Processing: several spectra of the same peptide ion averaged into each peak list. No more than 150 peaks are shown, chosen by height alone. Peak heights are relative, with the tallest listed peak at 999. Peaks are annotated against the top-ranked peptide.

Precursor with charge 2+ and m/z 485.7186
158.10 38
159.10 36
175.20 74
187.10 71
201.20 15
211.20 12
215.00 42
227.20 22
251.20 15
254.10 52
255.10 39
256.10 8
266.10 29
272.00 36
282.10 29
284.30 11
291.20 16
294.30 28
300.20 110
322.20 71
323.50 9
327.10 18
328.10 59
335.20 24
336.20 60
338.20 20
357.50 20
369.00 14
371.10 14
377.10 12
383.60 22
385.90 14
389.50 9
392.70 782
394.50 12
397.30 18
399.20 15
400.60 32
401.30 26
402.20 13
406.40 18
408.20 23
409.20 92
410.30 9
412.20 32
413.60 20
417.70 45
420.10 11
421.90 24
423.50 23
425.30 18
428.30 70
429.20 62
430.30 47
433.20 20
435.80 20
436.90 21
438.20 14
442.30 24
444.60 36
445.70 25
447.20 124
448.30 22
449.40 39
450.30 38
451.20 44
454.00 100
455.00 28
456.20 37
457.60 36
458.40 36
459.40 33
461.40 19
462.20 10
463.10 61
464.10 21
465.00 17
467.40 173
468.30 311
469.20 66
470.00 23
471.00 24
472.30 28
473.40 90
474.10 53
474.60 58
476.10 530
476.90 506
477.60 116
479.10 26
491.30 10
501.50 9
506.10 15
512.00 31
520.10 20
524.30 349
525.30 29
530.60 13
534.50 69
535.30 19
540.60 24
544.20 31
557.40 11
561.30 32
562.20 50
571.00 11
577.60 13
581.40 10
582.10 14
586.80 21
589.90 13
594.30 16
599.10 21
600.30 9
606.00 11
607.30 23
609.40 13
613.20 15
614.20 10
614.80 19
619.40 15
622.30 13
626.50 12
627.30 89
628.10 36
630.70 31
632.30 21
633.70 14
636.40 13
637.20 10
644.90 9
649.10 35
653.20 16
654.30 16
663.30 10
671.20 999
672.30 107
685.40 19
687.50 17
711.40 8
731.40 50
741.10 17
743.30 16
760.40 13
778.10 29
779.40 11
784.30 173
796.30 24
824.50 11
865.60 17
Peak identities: 175.20 -> y1 | 322.20 -> y2 | 409.20 -> y3 | 524.30 -> y4 | 671.20 -> y5 | 784.30 -> y6 | 392.70 -> y6++ | 187.10 -> b2 | 300.20 -> b3 | 447.20 -> b4 | 562.20 -> b5 | 796.30 -> b7 | 158.10 -> y1-NH3 | 282.10 -> b3-H2O | 544.20 -> b5-H2O | 477.60 -> precursor-NH3++ | 410.30 -> y3 iso1 | 448.30 -> b4 iso1 | 525.30 -> y4 iso1 | 672.30 -> y5 iso1
Best match: DAIM[Oxidation]DSFR
Confidence in the match: 99%
Runners-up: none found
Mods: oxidation on M4; Chemical formula: C40H63N11O15S; Source protein: ATP-dependent RNA helicase dbp5 (dbp5, Q09747); Residues: 392-399; Residues the ladder does not order: D1-A2

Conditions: Source organism: Schizosaccharomyces pombe. Fragment ions were generated by CID. Expect fragment mass errors of up to 0.5 m/z.